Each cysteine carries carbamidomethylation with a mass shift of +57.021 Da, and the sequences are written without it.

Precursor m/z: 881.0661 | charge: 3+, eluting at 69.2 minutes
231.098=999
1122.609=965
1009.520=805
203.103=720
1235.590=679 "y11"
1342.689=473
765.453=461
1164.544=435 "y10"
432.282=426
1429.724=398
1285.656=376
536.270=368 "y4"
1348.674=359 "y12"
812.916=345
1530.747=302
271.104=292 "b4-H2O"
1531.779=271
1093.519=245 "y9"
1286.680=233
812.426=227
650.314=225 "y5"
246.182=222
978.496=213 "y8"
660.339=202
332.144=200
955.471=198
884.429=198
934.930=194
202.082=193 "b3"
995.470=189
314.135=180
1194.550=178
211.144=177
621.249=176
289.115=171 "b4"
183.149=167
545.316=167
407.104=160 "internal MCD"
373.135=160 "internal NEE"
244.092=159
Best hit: SGGSLNEEMCDIIAADEAKNPYEK, 0.90
Modifications: only the fixed ones
Elemental formula: C109H173N29O43S2
Backbone bonds with an ion: 9 of 23
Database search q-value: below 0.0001
Neutral mass: 2640.176 Da

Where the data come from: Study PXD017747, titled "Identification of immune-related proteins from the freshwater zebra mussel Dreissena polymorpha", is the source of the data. The sample is from Dreissena polymorpha. Cleavage enzyme: trypsin. The measurements were made on Q Exactive HF.